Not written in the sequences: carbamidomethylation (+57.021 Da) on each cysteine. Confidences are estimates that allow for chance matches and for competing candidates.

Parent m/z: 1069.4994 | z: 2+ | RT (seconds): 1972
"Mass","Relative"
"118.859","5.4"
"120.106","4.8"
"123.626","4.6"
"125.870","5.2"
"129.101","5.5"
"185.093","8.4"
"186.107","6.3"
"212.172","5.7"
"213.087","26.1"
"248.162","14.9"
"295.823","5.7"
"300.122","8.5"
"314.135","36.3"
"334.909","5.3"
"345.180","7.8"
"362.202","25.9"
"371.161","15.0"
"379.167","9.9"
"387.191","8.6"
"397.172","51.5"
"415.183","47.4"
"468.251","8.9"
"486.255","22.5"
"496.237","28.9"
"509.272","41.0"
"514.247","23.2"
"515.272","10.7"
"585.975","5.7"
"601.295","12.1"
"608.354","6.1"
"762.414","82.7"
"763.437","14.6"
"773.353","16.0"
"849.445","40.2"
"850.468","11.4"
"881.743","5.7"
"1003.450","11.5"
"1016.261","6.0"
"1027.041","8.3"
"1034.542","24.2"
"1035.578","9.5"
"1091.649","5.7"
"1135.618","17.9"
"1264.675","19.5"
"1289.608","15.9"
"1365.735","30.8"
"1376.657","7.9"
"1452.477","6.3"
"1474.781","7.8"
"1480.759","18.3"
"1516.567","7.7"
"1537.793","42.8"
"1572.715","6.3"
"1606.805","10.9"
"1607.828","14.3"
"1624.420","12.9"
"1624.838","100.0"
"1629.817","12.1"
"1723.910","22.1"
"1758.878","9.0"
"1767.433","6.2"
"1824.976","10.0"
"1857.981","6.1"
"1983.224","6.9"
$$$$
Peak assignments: {"248.162": "y2", "362.202": "y3", "509.272": "y4", "762.414": "y7", "849.445": "y8", "213.087": "b2", "314.135": "b3", "415.183": "b4", "514.247": "b5", "129.101": "y1-H2O", "345.180": "y3-NH3", "397.172": "b4-H2O", "496.237": "b5-H2O", "185.093": "a2", "486.255": "a5"}
Putative IDs:
- PDTTVSGDTETGQSPGVFNTK (high)
Monoisotopic mass: 2136.9811 Da
Precursor mass error: +1.5 ppm
Cleavages seen: 9 of 20
Protein match: EMILIN-2 (EMILIN2, Q9BXX0)
Species: Homo sapiens
Neutral mass: 2136.984 Da
Residues the ladder does not order: P1-D2, S6-Q13, P15-V17, T20-K21

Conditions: The biological material was derived from Homo sapiens. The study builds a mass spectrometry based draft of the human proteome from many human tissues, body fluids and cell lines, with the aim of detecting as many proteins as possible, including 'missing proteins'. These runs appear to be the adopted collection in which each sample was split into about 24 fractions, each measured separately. Protease used: trypsin. How were the ions fragmented? By HCD.